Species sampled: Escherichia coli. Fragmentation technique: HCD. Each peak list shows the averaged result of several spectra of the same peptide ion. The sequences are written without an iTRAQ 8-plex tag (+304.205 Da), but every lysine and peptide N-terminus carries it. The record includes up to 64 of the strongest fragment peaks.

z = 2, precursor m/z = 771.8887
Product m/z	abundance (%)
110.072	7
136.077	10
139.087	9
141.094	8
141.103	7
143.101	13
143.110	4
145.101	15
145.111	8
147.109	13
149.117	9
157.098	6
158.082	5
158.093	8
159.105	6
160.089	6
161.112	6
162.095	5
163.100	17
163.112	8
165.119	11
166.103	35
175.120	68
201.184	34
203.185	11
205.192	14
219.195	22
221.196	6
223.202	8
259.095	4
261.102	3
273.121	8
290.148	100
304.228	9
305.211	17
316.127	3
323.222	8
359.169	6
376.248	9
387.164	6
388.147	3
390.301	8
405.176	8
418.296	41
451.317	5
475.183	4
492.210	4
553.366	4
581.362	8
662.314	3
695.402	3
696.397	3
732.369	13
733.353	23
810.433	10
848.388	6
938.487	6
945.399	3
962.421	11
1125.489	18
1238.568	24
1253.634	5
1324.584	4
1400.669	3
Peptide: LYNDAGISN(deam)DR, very high
Modified residues: deamidation on N9
Monoisotopic mass: 1541.7629 Da
Matched intensity: 50%
Bonds covered: 10 of 10
Protein: Transaldolase B (talB, P0A870)
Position in protein: 118-128
Order not shown by the fragments: none
Ion assignments:
imm Y 136.077
y1-NH3+ 158.093
y1+ 175.120
y2-NH3+ 273.121
y2+ 290.148
whole tag 305.211
y3-H2O+ 387.164
y3-NH3+ 388.147
a1+ 390.301
y3+ 405.176
b1+ 418.296
y4-NH3+ 475.183
y4+ 492.210
a2+ 553.366
b2+ 581.362
y6+ 662.314
b3+ 695.402
y7+ 733.353
b4+ 810.433
y8+ 848.388
b6+ 938.487
y9-NH3+ 945.399
y9+ 962.421
y10+ 1125.489
b9+ 1253.634